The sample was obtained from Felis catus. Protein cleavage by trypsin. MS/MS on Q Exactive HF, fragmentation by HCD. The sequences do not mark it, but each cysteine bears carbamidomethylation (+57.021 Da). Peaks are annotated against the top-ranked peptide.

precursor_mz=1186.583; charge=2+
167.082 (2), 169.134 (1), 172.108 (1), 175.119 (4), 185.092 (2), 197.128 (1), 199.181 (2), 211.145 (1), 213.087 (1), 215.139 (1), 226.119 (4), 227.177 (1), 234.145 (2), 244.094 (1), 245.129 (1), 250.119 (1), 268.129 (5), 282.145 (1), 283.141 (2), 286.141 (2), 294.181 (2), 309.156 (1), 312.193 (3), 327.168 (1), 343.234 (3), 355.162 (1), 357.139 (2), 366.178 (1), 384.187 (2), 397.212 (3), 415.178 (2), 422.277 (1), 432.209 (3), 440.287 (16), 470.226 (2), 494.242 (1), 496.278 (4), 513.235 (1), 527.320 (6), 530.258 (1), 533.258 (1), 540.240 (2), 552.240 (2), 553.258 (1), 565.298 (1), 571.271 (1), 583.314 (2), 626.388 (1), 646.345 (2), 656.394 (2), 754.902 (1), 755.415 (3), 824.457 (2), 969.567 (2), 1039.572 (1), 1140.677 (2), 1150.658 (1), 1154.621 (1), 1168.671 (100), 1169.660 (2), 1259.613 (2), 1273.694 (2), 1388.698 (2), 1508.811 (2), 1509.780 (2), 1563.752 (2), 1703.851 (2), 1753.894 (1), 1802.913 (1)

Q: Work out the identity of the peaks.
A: y3 +PVK at 343.234, y4 +P at 440.287, y5 +S at 527.320, y6 +V at 626.388, y10 at 1039.572, y12 +SF at 1273.694, y13 +D at 1388.698, y16 +SDL at 1703.851, y17 +V at 1802.913, b3 +GPQ at 283.141, b4 +T at 384.187, y4-H2O at 422.277, b4-H2O at 366.178, b6-H2O at 552.240

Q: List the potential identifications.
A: GPQTGEVSDLDSFGNLEVSPPVK, probability 99%

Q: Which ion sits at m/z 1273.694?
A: The signal at m/z 1273.694 corresponds to y12, namely the last 12 residues (SFGNLEVSPPVK), charge 1+.

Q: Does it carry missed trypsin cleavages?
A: Count: 0.

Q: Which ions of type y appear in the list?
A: y3, y4, y5, y6, y10, y12, y13, y16 and y17.

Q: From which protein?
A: Protein-arginine deiminase (PADI4, A0ABI8AE55), residues 395 to 417.